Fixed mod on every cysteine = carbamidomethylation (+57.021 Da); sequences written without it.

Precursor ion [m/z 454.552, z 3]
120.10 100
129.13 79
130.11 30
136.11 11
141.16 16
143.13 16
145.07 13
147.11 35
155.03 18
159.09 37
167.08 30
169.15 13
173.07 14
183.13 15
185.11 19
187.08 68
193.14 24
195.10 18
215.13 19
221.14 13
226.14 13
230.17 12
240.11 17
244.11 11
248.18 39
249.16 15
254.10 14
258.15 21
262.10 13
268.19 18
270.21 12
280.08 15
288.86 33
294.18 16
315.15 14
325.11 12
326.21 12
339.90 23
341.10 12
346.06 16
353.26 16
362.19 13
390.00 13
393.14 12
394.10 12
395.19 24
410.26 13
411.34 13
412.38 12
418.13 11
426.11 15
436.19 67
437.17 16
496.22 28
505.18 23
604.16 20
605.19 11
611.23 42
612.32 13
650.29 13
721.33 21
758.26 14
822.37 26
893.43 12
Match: TCKDVFDTFTK, 99%
Modified residues: only the fixed ones; Formula: C60H92N14O20S; Bonds covered: 8 of 10; Precursor neutral mass: 1360.634 Da; Residues whose order the peaks leave open: T1-C2, K3-D4
Ions assigned: 120.10 imm. F, 129.13 y1-H2O+, 147.11 y1+, 230.17 y2-H2O+, 248.18 y2+, 262.10 b2+, 362.19 a3+, 395.19 y3+, 496.22 y4+, 505.18 b4+, 604.16 b5+, 611.23 y5+, 612.32 y5+ M+1, 758.26 y6+

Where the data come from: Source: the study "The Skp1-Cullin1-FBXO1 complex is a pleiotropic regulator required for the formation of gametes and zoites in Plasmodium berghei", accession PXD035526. Organism: Plasmodium berghei anka. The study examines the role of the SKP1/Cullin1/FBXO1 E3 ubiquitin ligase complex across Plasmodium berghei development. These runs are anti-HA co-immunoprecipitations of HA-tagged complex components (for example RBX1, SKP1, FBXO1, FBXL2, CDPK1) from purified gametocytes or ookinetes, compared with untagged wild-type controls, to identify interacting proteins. The sample: strain: ANKA; extract: anti-HA co-immunoprecipitation. Fragment masses are of low resolution, good to about 0.5 m/z.